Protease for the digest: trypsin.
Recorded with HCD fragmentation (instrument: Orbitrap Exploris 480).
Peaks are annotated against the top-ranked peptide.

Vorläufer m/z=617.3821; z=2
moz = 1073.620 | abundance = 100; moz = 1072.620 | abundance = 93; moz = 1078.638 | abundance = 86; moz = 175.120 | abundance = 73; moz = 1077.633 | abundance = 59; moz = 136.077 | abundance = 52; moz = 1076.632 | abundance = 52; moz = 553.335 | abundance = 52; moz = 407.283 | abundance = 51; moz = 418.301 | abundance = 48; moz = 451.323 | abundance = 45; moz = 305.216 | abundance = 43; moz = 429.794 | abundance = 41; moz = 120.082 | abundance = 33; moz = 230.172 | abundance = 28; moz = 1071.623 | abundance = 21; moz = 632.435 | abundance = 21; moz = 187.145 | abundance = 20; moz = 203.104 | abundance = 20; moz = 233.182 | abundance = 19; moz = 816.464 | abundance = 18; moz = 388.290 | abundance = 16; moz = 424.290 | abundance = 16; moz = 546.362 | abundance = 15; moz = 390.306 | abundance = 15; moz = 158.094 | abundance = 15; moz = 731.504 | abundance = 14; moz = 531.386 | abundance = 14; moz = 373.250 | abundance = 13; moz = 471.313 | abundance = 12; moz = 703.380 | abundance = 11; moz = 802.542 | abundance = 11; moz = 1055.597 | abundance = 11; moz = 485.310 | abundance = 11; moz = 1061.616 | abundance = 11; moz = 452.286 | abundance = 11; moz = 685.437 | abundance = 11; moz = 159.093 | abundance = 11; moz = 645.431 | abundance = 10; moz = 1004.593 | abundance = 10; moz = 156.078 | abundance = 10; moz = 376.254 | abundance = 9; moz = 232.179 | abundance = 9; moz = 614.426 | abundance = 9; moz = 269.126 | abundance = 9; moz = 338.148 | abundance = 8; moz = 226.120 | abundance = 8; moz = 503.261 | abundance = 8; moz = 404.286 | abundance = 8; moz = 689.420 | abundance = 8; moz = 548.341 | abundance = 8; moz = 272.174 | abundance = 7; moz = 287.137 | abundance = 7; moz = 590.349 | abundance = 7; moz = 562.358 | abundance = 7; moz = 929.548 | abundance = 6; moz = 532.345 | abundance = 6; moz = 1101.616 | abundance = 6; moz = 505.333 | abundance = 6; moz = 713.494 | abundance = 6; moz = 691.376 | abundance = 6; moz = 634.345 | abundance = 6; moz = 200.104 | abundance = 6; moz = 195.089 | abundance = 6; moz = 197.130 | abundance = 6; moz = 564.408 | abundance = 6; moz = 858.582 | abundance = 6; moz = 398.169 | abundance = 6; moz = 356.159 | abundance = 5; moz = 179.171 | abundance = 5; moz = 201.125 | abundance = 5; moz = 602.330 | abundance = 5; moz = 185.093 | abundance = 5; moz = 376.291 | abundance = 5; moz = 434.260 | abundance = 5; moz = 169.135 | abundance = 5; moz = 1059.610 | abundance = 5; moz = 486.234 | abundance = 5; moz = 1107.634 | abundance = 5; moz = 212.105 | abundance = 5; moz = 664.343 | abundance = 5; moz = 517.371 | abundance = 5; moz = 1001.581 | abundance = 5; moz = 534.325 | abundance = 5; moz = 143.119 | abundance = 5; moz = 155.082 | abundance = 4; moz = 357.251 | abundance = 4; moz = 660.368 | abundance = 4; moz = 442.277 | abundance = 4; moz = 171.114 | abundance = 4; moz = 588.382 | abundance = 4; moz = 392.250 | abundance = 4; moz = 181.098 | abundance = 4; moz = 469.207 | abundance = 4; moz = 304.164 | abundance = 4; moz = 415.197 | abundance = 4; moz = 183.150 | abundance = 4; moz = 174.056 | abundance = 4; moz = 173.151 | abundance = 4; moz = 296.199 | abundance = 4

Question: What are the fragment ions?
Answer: y(1) +R (175.120); y(2) +E (304.164); y(4) +AQ (503.261); y(5) +V (602.330); y(6) +T (703.380); y(7) +I (816.464); b(1) +[TMTpro]-L (418.301); b(2) +I (531.386); b(3) +T (632.435); b(4) +V (731.504); b(5) +A (802.542); y(1)-NH3 (158.094); y(2)-NH3 (287.137); y(3)-NH3 (415.197); y(4)-NH3 (486.234); b(3)-H2O (614.426); b(4)-H2O (713.494); a(1) (390.306); intact tag (305.216)

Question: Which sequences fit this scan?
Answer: [TMTpro]-LITVAQER, confident

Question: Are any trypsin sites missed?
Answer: No, none.